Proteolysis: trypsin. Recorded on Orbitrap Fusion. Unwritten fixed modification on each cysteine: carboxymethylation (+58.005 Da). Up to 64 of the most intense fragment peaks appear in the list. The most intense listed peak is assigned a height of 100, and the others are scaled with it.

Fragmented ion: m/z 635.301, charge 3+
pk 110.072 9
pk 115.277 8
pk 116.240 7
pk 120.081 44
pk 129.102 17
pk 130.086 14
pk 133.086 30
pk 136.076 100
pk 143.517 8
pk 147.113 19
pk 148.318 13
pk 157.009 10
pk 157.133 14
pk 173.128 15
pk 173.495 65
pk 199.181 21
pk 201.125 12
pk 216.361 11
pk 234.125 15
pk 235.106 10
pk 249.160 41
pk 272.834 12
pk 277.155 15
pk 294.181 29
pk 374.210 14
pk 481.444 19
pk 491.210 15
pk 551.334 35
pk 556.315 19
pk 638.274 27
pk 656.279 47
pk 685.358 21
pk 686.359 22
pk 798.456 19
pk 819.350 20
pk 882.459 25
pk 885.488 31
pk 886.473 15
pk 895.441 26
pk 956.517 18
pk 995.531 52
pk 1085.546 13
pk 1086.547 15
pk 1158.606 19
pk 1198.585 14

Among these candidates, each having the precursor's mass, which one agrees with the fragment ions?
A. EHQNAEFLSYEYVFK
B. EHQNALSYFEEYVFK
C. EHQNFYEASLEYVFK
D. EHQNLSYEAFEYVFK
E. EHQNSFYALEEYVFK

C - EHQNFYEASLEYVFK.

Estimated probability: 99%
Ion assignments: 110.072 is Imm-H, 120.081 is Imm-F, 129.102 is y1-H2O, 130.086 is y1-NH3, 136.076 is Imm-Y, 147.113 is y1, 173.128 is int. SL-CO, 201.125 is int. SL, 277.155 is y2-NH3, 294.181 is y2, 556.315 is y4, 638.274 is b5-H2O, 656.279 is b5, 685.358 is y5, 798.456 is y6, 819.350 is b6, 885.488 is y7, 956.517 is y8, 1085.546 is y9, 1086.547 is y9 13C